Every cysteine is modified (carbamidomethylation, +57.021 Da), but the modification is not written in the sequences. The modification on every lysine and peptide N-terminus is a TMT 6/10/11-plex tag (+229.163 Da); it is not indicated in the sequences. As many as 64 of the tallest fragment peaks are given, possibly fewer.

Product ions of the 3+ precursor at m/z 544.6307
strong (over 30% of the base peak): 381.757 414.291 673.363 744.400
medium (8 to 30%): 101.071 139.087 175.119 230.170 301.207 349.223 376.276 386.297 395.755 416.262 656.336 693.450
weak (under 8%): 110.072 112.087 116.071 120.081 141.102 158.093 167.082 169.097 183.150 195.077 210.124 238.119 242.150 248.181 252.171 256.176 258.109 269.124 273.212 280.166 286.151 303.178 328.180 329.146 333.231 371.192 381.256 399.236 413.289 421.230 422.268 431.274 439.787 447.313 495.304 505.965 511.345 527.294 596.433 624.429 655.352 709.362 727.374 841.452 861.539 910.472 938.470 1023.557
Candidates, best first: {"ALPLS(ph)PAQELQR": "confident"}
Mods: phosphorylation on S5 | Molecular formula: C66[13C]4H120N18[15N]O23P | Mass error: +3.4 ppm | Share of listed intensity explained: 61% | From protein: Ras and Rab interactor 1 (Rin1, Q921Q7) | Measured neutral mass: 1630.870 Da | Residues the ladder does not order: Q8-E9
Fragment matches: 175.119: y1 +R, 303.178: y2 +Q, 416.262: y3 +L, 673.363: y5 +QE, 744.400: y6 +A, 841.452: y7 +P, 421.230: y7(2+), 301.207: b1 +A, 414.291: b2 +L, 511.345: b3 +P, 624.429: b4 +L, 158.093: y1-NH3, 286.151: y2-NH3, 399.236: y3-NH3, 527.294: y4-H2O, 655.352: y5-H2O, 656.336: y5-NH3, 328.180: y5-H2O(2+), 727.374: y6-NH3, 910.472: y8-H3PO4, 1023.557: y9-H3PO4, 693.450: b5-H3PO4, 861.539: b7-H3PO4, 273.212: a1, 386.297: a2, 596.433: a4, 141.102: PA-CO internal, 169.097: PA internal, 242.150: LQ internal, 258.109: QE internal, 329.146: AQE internal, 371.192: QEL internal, 101.071: immonium Q, 112.087: immonium R-NH3, 230.170: whole tag

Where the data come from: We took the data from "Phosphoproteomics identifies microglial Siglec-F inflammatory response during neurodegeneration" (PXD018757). Derived from Mus musculus. Conditions of this sample: method: TMT labelled, phosphopeptide enrichment, LC-MS/MS. The proteins had been digested by trypsin. The data were collected using HCD fragmentation.